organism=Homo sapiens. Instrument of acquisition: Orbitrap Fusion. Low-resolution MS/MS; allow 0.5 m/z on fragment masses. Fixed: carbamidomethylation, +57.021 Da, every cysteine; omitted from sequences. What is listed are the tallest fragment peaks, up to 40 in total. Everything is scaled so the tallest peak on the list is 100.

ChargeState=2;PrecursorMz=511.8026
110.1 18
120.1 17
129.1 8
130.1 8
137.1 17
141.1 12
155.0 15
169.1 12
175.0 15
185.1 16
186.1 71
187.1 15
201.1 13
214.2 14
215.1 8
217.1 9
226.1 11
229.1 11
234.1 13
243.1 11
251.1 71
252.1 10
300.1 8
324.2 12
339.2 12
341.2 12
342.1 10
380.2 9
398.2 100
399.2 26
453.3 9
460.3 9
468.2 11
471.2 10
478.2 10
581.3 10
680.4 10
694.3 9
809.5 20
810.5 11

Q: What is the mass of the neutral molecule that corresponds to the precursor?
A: It comes to 1021.591 Da, via (m/z − 1.00728) × 2.

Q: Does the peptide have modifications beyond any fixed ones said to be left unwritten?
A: Yes. Reportable: a heavy SILAC label on K9.

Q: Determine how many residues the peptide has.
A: The peptide is 9 residues long.

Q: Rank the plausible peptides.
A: NVEVIELAK(+8) - high

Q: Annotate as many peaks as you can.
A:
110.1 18 n/a
120.1 17 n/a
129.1 8 n/a
130.1 8 n/a
137.1 17 y(1)-H2O+
141.1 12 n/a
155.0 15 y(1)+
169.1 12 n/a
175.0 15 n/a
185.1 16 n/a
186.1 71 a(2)+
187.1 15 n/a
201.1 13 n/a
214.2 14 b(2)+
215.1 8 n/a
217.1 9 n/a
226.1 11 y(2)+
229.1 11 n/a
234.1 13 n/a
243.1 11 n/a
251.1 71 n/a
252.1 10 n/a
300.1 8 n/a
324.2 12 n/a
339.2 12 y(3)+
341.2 12 n/a
342.1 10 n/a
380.2 9 n/a
398.2 100 n/a
399.2 26 n/a
453.3 9 n/a
460.3 9 n/a
468.2 11 y(4)+
471.2 10 n/a
478.2 10 n/a
581.3 10 y(5)+
680.4 10 y(6)+
694.3 9 n/a
809.5 20 y(7)+
810.5 11 y(7)+ iso1

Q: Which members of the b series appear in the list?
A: b2.